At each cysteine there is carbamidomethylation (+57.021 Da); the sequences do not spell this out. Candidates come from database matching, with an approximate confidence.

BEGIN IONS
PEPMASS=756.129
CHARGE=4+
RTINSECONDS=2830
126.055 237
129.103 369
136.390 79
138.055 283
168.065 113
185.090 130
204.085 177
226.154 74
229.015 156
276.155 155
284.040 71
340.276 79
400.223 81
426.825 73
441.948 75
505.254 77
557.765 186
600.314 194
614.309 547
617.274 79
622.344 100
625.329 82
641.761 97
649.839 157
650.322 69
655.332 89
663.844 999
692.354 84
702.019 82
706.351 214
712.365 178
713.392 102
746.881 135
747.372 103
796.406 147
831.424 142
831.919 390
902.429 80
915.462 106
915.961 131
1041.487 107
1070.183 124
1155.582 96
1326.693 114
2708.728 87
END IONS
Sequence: KAQ(+0.98)GPAASAEEPKPVEAPAANSDQTVTVKE (prob. 0.55)
Neutral mass: 3020.487 Da
Explained peaks: 276.16 (y2), 1155.58 (y22^2), 706.35 (y28^4), 625.33 (b7), 712.37 (b8), 1041.49 (b11), 796.41 (b16^2), 831.92 (b17^2), 915.96 (b19^2), 902.43 (y8-17), 185.09 (b4-17^2)

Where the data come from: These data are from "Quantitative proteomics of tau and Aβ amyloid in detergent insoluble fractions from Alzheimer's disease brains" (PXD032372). Sample source (organism): Homo sapiens. Sample details: material: frontal cortex; clinical group: Alzheimer's disease. Digestion of the proteins employed Lys-N. Instrument: Orbitrap Eclipse, HCD.